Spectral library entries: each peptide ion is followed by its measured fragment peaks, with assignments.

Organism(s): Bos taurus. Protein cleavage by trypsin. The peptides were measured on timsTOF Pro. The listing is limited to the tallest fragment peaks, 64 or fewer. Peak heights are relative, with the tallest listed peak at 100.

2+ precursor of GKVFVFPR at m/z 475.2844
[247.149, 1]  [254.142, 1]
[255.149, 3][y2-NH3]  [256.168, 2]
[267.184, 5][b3-H2O]  [272.172, 3][y2]
[285.194, 8][b3]  [290.149, 2]
[304.165, 1]  [317.171, 1]
[331.695, 1]  [340.867, 2]
[356.168, 1]  [357.693, 2]
[363.197, 2]  [365.693, 2]
[366.685, 9]  [375.204, 2]
[377.193, 3]  [379.170, 1]
[399.221, 4]  [402.210, 2][y3-NH3]
[403.234, 2]  [404.230, 1]
[419.242, 10][y3]  [423.201, 2]
[432.263, 2][b4]  [432.276, 1]
[435.234, 1]  [444.282, 1]
[447.776, 1]  [458.260, 1]
[467.272, 2]  [500.280, 3]
[518.130, 2]  [518.308, 22][y4]
[519.335, 1]  [524.262, 16]
[530.324, 4]  [587.313, 3]
[587.333, 3]  [598.362, 1]
[599.358, 2]  [661.323, 26]
[665.377, 100][y5]  [666.412, 1]
[682.368, 1]  [700.408, 6]
[715.343, 3]  [726.421, 2]
[732.358, 23]  [747.470, 1]
[749.390, 1]  [757.432, 2][b7-H2O]
[764.446, 74][y6]  [765.471, 2]
[786.457, 2]  [839.496, 1]
[879.429, 10]  [879.439, 2]
[892.545, 2][y7]  [916.466, 2]
[949.564, 30][prec]  [951.551, 3]
Chance of being right: 99%